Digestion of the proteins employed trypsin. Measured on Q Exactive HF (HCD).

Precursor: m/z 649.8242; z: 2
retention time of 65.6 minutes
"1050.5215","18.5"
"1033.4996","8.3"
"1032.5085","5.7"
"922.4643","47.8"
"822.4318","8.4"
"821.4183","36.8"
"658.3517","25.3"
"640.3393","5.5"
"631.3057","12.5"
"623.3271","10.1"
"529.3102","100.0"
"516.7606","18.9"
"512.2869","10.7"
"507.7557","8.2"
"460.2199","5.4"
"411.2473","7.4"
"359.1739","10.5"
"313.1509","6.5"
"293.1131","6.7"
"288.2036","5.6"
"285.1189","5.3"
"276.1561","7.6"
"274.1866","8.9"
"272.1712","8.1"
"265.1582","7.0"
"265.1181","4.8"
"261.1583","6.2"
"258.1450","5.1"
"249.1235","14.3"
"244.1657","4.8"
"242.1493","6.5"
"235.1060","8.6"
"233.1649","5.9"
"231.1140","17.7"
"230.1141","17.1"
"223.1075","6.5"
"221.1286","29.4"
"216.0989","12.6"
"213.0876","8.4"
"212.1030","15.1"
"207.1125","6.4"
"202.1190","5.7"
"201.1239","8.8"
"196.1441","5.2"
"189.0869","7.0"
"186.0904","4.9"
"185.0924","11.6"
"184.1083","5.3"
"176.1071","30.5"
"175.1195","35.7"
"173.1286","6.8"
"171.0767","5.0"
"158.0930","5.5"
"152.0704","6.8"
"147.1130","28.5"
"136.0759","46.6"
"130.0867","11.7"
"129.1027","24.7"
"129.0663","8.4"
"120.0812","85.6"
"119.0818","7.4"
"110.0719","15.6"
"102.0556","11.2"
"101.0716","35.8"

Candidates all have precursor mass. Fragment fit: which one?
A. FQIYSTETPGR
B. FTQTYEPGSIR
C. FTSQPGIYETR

(B)
Ion types: b and y; matched: 1 for A, 9 for B and 3 for C.

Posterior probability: 99%
Fragment annotation:
m/z 101.0716: Imm-Q
m/z 102.0556: Imm-E
m/z 120.0812: Imm-F
m/z 136.0759: Imm-Y
m/z 158.0930: y(1)-NH3
m/z 173.1286: internal-SI-CO
m/z 175.1195: y(1)
m/z 201.1239: internal-SI
m/z 202.1190: internal-TQ-CO
m/z 212.1030: internal-TQ-H2O
m/z 221.1286: a(2)
m/z 230.1141: internal-TQ
m/z 231.1140: b(2)-H2O
m/z 249.1235: b(2)
m/z 258.1450: internal-GSI
m/z 265.1181: internal-TY
m/z 265.1582: y(5)^2+
m/z 288.2036: y(2)
m/z 293.1131: internal-YE
m/z 359.1739: b(3)-H2O
m/z 460.2199: b(4)-H2O
m/z 512.2869: y(5)-NH3
m/z 516.7606: y(9)-H2O^2+
m/z 529.3102: y(5)
m/z 640.3393: y(6)-H2O
m/z 658.3517: y(6)
m/z 821.4183: y(7)
m/z 922.4643: y(8)
m/z 1032.5085: y(9)-H2O
m/z 1033.4996: y(9)-NH3
m/z 1050.5215: y(9)